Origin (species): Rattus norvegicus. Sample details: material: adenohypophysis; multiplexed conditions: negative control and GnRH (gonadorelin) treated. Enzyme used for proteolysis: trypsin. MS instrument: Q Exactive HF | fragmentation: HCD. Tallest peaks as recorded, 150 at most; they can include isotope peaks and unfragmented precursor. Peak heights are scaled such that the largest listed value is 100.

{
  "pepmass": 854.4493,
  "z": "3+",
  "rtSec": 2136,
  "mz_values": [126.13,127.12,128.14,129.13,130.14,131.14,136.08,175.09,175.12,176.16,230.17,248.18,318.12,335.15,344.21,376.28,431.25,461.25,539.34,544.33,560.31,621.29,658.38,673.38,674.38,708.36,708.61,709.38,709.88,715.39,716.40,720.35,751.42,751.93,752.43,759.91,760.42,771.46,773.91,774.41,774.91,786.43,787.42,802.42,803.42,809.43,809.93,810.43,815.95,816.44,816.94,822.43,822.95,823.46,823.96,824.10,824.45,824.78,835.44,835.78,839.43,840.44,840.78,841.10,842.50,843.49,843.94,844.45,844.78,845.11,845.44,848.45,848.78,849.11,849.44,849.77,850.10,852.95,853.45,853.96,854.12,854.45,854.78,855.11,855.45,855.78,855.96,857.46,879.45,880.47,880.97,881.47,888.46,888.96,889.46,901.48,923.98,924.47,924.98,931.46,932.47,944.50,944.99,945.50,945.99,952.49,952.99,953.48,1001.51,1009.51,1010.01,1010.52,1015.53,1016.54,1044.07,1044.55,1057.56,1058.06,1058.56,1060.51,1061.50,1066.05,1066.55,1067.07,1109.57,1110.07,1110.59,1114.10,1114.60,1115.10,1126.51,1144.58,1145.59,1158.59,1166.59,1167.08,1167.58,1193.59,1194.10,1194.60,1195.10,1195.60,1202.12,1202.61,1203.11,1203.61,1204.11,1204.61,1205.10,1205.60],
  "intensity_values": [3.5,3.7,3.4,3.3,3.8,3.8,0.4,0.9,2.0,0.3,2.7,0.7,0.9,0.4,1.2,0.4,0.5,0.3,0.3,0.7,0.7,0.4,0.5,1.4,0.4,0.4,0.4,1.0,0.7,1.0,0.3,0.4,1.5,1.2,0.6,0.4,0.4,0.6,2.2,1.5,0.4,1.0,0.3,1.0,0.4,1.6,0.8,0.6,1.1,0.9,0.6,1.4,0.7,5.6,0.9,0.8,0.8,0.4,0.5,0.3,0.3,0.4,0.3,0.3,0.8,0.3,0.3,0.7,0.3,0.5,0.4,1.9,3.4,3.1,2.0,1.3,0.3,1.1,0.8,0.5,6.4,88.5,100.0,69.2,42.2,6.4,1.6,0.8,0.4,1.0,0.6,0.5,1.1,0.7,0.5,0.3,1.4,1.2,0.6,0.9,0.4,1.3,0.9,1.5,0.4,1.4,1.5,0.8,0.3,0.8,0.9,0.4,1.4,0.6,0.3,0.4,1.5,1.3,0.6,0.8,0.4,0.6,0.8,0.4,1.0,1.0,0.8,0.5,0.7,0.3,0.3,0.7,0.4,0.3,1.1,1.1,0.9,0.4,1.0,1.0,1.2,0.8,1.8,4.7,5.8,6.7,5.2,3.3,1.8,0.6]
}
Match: [TMT6plex]-NSIEEEEK[TMT6plex]EASAAGPIIC[Carbamidomethyl]R - 0.99
PTMs: a TMT 6/10/11-plex tag on the N-terminus, a TMT 6/10/11-plex tag on K8 and carbamidomethylation on C18 | Precursor mass error: +2.0 ppm | Share of listed intensity explained: 84% | Backbone bonds with an ion: 17 of 18 | Taxon: Rattus norvegicus | Neutral mass: 2560.326 Da | Residues whose order the peaks leave open: P15-I16
Fragment matches: 175.12 -> y1, 335.15 -> y2, 658.38 -> y5, 715.39 -> y6, 786.43 -> y7, 857.46 -> y8, 944.50 -> y9, 1015.53 -> y10, 1144.58 -> y11, 751.42 -> y12 2+, 815.95 -> y13 2+, 880.47 -> y14 2+, 944.99 -> y15 2+, 1009.51 -> y16 2+, 1066.05 -> y17 2+, 1109.57 -> y18 2+, 344.21 -> b1, 431.25 -> b2, 544.33 -> b3, 673.38 -> b4, 802.42 -> b5, 931.46 -> b6, 1060.51 -> b7, 709.38 -> b8 2+, 773.91 -> b9 2+, 809.43 -> b10 2+, 888.46 -> b12 2+, 923.98 -> b13 2+, 952.49 -> b14 2+, 1057.56 -> b16 2+, 1114.10 -> b17 2+, 1194.10 -> b18 2+, 318.12 -> y2-NH3, 840.44 -> y8-NH3, 843.94 -> b11-H2O 2+, 879.45 -> b12-H2O 2+, 848.45 -> p-H2O 3+, 848.78 -> p-NH3 3+, 854.45 -> p 3+, 230.17 -> cleaved tag, 126.13 -> reporter ion, 127.12 -> reporter ion, 128.14 -> reporter ion, 129.13 -> reporter ion, 130.14 -> reporter ion, 131.14 -> reporter ion, 674.38 -> b4 isotope, 709.88 -> b8 2+ isotope, 716.40 -> y6 isotope, 751.93 -> y12 2+ isotope, 752.43 -> y12 2+ 2nd isotope, 774.41 -> b9 2+ isotope, 774.91 -> b9 2+ 2nd isotope, 803.42 -> b5 isotope, 809.93 -> b10 2+ isotope, 810.43 -> b10 2+ 2nd isotope, 816.44 -> y13 2+ isotope, 816.94 -> y13 2+ 2nd isotope, 849.11 -> p-NH3 3+ isotope, 849.44 -> p-NH3 3+ 2nd isotope, 849.77 -> p-NH3 3+ 3rd isotope, 854.78 -> p 3+ isotope, 855.11 -> p 3+ 2nd isotope, 855.45 -> p 3+ 3rd isotope, 880.97 -> y14 2+ isotope, 881.47 -> y14 2+ 2nd isotope, 888.96 -> b12 2+ isotope, 889.46 -> b12 2+ 2nd isotope, 924.47 -> b13 2+ isotope, 924.98 -> b13 2+ 2nd isotope, 932.47 -> b6 isotope, 945.50 -> y15 2+ isotope, 952.99 -> b14 2+ isotope, 953.48 -> b14 2+ 2nd isotope, 1010.01 -> y16 2+ isotope, 1010.52 -> y16 2+ 2nd isotope, 1016.54 -> y10 isotope, 1058.06 -> b16 2+ isotope, 1058.56 -> b16 2+ 2nd isotope, 1066.55 -> y17 2+ isotope, 1110.07 -> y18 2+ isotope, 1114.60 -> b17 2+ isotope, 1115.10 -> b17 2+ 2nd isotope, 1145.59 -> y11 isotope, 1194.60 -> b18 2+ isotope, 1195.10 -> b18 2+ 2nd isotope, 1195.60 -> b18 2+ 3rd isotope